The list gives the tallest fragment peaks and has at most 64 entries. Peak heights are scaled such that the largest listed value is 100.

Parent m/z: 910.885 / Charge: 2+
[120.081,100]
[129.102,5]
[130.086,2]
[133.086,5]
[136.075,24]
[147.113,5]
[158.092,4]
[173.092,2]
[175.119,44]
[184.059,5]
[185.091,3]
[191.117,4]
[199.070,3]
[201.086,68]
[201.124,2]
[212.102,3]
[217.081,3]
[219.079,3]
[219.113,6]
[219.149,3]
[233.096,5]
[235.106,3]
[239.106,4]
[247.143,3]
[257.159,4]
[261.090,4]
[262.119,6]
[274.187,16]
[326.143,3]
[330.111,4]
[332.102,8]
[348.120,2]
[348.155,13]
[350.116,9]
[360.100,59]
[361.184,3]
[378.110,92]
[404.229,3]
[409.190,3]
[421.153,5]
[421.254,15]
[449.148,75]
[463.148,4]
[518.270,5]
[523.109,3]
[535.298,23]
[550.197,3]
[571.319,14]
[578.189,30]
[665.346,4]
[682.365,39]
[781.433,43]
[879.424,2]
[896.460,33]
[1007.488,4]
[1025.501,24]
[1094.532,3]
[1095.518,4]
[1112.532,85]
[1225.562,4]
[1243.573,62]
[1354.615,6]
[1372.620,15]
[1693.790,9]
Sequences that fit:
#1 C[+39.9949]SFAEMSEDVFNFVR 0.70
#2 other 0.30
Assignments:
[120.081,100] <immonium F>
[129.102,5] <none>
[130.086,2] <none>
[133.086,5] <none>
[136.075,24] <none>
[147.113,5] <none>
[158.092,4] <y1-NH3>
[173.092,2] <int. AE-CO>
[175.119,44] <y1>
[184.059,5] <none>
[185.091,3] <none>
[191.117,4] <int. FA-CO>
[199.070,3] <int. SE-H2O>
[201.086,68] <int. AE>
[201.124,2] <none>
[212.102,3] <none>
[217.081,3] <int. SE>
[219.079,3] <int. MS>
[219.113,6] <int. FA>
[219.149,3] <int. VF-CO>
[233.096,5] <int. EM-CO>
[235.106,3] <int. SF>
[239.106,4] <none>
[247.143,3] <int. VF>
[257.159,4] <y2-NH3>
[261.090,4] <int. EM>
[262.119,6] <int. FN>
[274.187,16] <y2>
[326.143,3] <none>
[330.111,4] <int. EMS-H2O>
[332.102,8] <none>
[348.120,2] <int. EMS>
[348.155,13] <int. FAE>
[350.116,9] <a3>
[360.100,59] <b3-H2O>
[361.184,3] <int. VFN>
[378.110,92] <b3>
[404.229,3] <y3-NH3>
[409.190,3] <none>
[421.153,5] <a4>
[421.254,15] <y3>
[449.148,75] <b4>
[463.148,4] <int. MSED>
[518.270,5] <y4-NH3>
[523.109,3] <none>
[535.298,23] <y4>
[550.197,3] <a5>
[571.319,14] <none>
[578.189,30] <b5>
[665.346,4] <none>
[682.365,39] <y5>
[781.433,43] <y6>
[879.424,2] <none>
[896.460,33] <y7>
[1007.488,4] <y8-H2O>
[1025.501,24] <y8>
[1094.532,3] <y9-H2O>
[1095.518,4] <none>
[1112.532,85] <y9>
[1225.562,4] <y10-H2O>
[1243.573,62] <y10>
[1354.615,6] <y11-H2O>
[1372.620,15] <y11>
[1693.790,9] <none>

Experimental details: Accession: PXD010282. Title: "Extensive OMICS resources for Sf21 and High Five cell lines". The study covers Spodoptera frugiperda and Trichoplusia ni. The sample: strain: Sf21; material: cells; extract: tryptic peptides, high pH reversed-phase prefractionated; method: MaxQuant Andromeda peak list, HCD FTMS. The peptides result from digestion with trypsin. The peak lists were processed by MaxQuant, which moves fragments of known charge to their 1+ m/z.